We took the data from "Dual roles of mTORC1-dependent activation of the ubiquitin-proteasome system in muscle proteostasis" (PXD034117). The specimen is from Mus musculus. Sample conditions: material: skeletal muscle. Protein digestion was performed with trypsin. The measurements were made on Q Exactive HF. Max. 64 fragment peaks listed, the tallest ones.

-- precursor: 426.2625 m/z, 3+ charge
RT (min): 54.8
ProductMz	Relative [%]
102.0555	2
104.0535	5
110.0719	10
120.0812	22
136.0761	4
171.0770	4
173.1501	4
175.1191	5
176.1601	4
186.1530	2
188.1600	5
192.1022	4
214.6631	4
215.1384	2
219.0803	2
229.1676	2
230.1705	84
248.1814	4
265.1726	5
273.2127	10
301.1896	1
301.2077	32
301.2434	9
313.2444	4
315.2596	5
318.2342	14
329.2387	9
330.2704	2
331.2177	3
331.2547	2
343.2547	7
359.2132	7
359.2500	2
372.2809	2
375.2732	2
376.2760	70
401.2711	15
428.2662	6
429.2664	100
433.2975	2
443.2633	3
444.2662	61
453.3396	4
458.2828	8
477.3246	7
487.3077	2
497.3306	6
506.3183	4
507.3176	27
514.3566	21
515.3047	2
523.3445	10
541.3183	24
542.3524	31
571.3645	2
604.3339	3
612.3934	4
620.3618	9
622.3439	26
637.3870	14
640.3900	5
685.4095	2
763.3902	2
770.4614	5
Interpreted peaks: 429.2664 is b2; 230.1705 is tag ion; 376.2760 is y1; 301.2077 is b1; 542.3524 is b3; 507.3176 is y2; 622.3439 is y3; 514.3566 is a3; 401.2711 is a2; 273.2127 is a1; 359.2132 is y4-H2O^2; 104.0535 is imm M; 770.4614 is b5; 604.3339 is y3-H2O; 359.2500 is y1-NH3
Best match: [TMT6plex]-AQLIDMK[TMT6plex], 0.98
Chemical formula: C51[13C]8H103N11[15N]2O15S; Error: +2.4 ppm; Intensity explained: 58%; Protein match: Fibrinogen alpha chain (Fga, E9PV24); Protein positions: 162-168; Species: Mus musculus; Measured neutral mass: 1275.766 Da